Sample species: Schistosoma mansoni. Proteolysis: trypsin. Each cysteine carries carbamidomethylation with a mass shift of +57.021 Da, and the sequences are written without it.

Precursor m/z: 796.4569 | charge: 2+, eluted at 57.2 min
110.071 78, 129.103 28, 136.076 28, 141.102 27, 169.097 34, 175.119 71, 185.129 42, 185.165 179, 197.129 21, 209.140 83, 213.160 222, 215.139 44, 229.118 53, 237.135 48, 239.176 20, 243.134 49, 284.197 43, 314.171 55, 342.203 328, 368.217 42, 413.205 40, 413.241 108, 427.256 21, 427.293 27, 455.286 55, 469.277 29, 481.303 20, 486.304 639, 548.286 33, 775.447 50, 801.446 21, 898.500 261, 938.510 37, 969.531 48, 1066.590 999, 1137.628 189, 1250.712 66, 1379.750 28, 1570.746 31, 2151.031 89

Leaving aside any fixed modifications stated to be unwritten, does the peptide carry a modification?
Modifications to report: none.

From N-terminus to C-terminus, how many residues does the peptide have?
Residues: 15.

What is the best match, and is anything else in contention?
LVEIAPAPSLDPTIR
Confidence: secure
Runners-up: none

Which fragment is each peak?
1066.590 is y(10), 486.304 is y(4), 342.203 is b(3), 898.500 is y(8), 213.160 is b(2), 1137.628 is y(11), 185.165 is a(2), 413.241 is internal VEIA, 175.119 is y(1), 1250.712 is y(12), 455.286 is b(4), 314.171 is internal EIA, 229.118 is internal VE, 243.134 is internal EI, 969.531 is y(9), 215.139 is internal TI, 185.129 is internal IA, 413.205 is internal PSLD, 169.097 is internal AP, 469.277 is y(4)-17, 1379.750 is y(13), 141.102 is internal AP-28, 427.293 is a(4), 197.129 is internal TI-18, 801.446 is y(7)

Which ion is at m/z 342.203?
The ion at m/z 342.203 is b(3), corresponding to the first 3 residues (LVE), charge 1+.

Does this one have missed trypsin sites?
No, none.